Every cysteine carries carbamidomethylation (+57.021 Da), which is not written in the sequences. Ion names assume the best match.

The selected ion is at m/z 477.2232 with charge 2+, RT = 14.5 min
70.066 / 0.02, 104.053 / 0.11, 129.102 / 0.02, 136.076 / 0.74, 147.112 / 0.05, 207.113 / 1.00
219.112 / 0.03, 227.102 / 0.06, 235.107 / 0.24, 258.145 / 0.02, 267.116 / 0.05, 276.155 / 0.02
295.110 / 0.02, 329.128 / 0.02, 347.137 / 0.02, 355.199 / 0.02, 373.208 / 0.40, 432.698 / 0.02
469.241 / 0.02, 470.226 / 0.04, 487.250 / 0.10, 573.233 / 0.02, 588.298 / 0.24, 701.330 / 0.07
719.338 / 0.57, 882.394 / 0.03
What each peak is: 207.113 = a2 | 136.076 = imm. Y | 719.338 = y6 | 373.208 = y3 | 235.107 = b2 | 588.298 = y5 | 104.053 = imm. M | 487.250 = y4 | 701.330 = y6-H2O | 227.102 = PE internal | 147.112 = y1 | 267.116 = YM-CO internal | 470.226 = y4-NH3 | 882.394 = y7 | 355.199 = y3-H2O | 129.102 = y1-H2O | 295.110 = YM internal | 432.698 = y7-H2O++ | 258.145 = y2-H2O | 329.128 = MTN-H2O internal | 276.155 = y2 | 347.137 = MTN internal | 469.241 = y4-H2O | 70.066 = imm. P
First choice: AYMTNPEK (almost certain, 99%)
PTMs: none
Chemical formula: C41H64N10O14S
Explained intensity: 99%
Cleavages seen: 7 of 7
Source protein: Uncharacterized protein (NEZAVI_LOCUS6972, A0A9P0H7W1)
Location: 135-142
Organism: Nezara viridula
Order taken from the database: none

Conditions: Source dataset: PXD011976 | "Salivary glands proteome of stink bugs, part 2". The sample was sourced from Nezara viridula. Sample details: material: salivary glands; sex and stage: mature female; extract: soluble protein extract, trypsin digest. Digestion: trypsin. Acquisition instrument: Q Exactive Plus.